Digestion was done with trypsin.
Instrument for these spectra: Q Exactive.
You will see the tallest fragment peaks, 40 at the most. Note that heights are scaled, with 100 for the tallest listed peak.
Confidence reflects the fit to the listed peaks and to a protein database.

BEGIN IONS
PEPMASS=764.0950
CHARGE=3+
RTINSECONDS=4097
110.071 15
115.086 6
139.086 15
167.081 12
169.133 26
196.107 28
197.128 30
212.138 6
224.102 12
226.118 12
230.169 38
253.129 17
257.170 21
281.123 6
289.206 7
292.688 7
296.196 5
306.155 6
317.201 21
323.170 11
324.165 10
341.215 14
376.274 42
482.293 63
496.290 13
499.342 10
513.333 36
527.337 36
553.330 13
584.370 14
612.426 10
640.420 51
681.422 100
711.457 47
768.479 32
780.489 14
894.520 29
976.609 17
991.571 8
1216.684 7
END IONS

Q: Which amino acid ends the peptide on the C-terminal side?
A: It is lysine (K).

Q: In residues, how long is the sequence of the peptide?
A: A total of 18 residues.

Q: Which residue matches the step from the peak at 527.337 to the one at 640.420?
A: They sit 113.083 apart, and that matches leucine or isoleucine (L/I) (residue mass 113.084).

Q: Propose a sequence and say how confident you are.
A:
1. [TMT6plex]-SPLLAGGS[Phospho]PPQPVVPAHK[TMT6plex] (99%)

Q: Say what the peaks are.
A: y1 +K[TMT6plex] (376.27) | y2 +H (513.33) | y2^2 (257.17) | y3 +A (584.37) | y3^2 (292.69) | y4 +P (681.42) | y4^2 (341.22) | y5 +V (780.49) | y7 +PV (976.61) | b1 +[TMT6plex]-S (317.20) | b3 +PL (527.34) | b4 +L (640.42) | b5 +A (711.46) | b6 +G (768.48) | b8-98 (894.52) | b9-98 (991.57) | b11-98 (1216.68) | a1 (289.21) | a3 (499.34) | a4 (612.43) | int. PV-28 (169.13) | int. PV (197.13) | int. PQ (226.12) | int. PVV (296.20) | int. PAH (306.16) | int. PPQ (323.17) | imm H (110.07) | cleaved tag (230.17)

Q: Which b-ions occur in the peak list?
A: b1, b3, b4, b5 and b6.

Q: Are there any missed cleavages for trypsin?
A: No.

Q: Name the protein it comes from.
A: Nucleoporin NUP35 (NUP35, Q8NFH5), residues 66 to 83.